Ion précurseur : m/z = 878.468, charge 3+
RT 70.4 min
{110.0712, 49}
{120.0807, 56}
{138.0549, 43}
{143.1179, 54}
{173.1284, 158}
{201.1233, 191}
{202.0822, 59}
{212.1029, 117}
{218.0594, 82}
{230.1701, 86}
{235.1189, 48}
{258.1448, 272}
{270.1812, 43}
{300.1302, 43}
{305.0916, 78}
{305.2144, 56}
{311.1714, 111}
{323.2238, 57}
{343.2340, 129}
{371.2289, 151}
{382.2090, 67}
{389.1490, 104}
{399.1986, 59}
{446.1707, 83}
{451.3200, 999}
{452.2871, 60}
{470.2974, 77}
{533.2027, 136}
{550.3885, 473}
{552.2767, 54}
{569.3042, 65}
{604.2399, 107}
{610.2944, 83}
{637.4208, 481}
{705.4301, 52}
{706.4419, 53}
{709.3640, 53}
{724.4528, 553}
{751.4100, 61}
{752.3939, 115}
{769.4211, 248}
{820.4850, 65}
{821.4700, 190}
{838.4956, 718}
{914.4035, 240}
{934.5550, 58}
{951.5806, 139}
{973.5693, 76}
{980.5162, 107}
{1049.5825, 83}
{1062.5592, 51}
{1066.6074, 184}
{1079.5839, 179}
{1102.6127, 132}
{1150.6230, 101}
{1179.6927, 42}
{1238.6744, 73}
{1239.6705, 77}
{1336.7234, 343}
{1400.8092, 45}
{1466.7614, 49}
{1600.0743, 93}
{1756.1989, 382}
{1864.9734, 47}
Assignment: TVGIVGNQPNVASGC[+57.0215]LDINSSVK[+304.2071]
Estimated probability: 0.99
Bond coverage: 16 of 22
Source protein: Propionyl-CoA carboxylase beta chain, mitochondrial (Pccb, P07633)
Location: 353-375
Species: Rattus norvegicus
Order not shown by the fragments: T1-V2, G6-Q8, P9-N10, S13-C15
Identified fragments: y1 (451.3200); y2 (550.3885); y3 (637.4208); y4 (724.4528); y5 (838.4956); y6 (951.5806); y7 (1066.6074); y8 (1179.6927); y15 (1864.9734); b2 (201.1233); b3 (258.1448); b4 (371.2289); b5 (470.2974); b8 (769.4211); b10 (980.5162); b11 (1079.5839); b12 (1150.6230); y4-H2O (706.4419); y5-H2O (820.4850); y5-NH3 (821.4700); y6-NH3 (934.5550); y7-NH3 (1049.5825); y11-NH3 (1466.7614); b5-H2O (452.2871); b8-H2O (751.4100); b8-NH3 (752.3939); b11-NH3 (1062.5592); a2 (173.1284); a4 (343.2340); NS internal (202.0822); PN internal (212.1029); GC[+57.0215] internal (218.0594); VGI internal (270.1812); GNQ internal (300.1302); SGC[+57.0215] internal (305.0916); PNV internal (311.1714); PNVA internal (382.2090); C[+57.0215]LD internal (389.1490); VGNQ internal (399.1986); GC[+57.0215]LD internal (446.1707); tag ion (305.2144)

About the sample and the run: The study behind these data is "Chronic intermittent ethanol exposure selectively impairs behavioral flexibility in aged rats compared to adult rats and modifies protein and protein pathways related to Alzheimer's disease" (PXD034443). The sample analysed here came from Rattus norvegicus. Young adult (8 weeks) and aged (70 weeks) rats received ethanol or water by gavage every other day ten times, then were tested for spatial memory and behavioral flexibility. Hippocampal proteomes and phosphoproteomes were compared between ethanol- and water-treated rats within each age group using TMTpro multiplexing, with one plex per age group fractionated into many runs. Sample conditions: material: hippocampus; time: young adult (8 weeks old at start); tmt mix: ethanol gavage and water gavage rats; fraction: 21. Peptides were produced with trypsin as the protease. Measured on Q Exactive HF.